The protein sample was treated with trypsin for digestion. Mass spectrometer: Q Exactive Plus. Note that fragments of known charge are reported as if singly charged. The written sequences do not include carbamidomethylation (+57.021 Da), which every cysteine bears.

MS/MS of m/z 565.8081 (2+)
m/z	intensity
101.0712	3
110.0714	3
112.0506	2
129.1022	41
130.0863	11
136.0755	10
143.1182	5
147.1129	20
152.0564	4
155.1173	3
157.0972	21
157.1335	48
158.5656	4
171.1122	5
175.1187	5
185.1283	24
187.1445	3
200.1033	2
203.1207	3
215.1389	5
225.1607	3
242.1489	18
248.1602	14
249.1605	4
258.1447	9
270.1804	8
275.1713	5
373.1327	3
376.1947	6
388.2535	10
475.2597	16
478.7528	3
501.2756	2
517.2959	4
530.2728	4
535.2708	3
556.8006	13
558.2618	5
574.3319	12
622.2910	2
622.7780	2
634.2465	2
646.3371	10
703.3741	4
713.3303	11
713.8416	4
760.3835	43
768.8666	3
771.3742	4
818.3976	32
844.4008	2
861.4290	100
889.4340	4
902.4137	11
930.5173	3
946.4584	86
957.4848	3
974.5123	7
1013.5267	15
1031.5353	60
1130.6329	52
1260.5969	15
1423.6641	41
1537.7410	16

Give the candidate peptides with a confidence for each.
VGLTNEELQK (0.99)

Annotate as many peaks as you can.
147.1129 [y1], 275.1713 [y2], 388.2535 [y3], 517.2959 [y4], 646.3371 [y5], 760.3835 [y6], 861.4290 [y7], 974.5123 [y8], 1031.5353 [y9], 157.0972 [b2], 270.1804 [b3], 130.0863 [y1-NH3], 258.1447 [y2-NH3], 844.4008 [y7-NH3], 957.4848 [y8-NH3], 478.7528 [y8-H2O++], 1013.5267 [y9-H2O], 129.1022 [a2], 556.8006 [prec-H2O++], 143.1182 [internal GL-CO], 171.1122 [internal GL], 187.1445 [internal LT-CO], 215.1389 [internal LT], 242.1489 [internal LQ], 373.1327 [internal NEE], 101.0712 [imm. Q]

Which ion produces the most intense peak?
The signal at m/z 861.4290 corresponds to y7, namely the last 7 residues (TNEELQK), charge 1+.

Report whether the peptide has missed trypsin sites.
Missed sites: 0.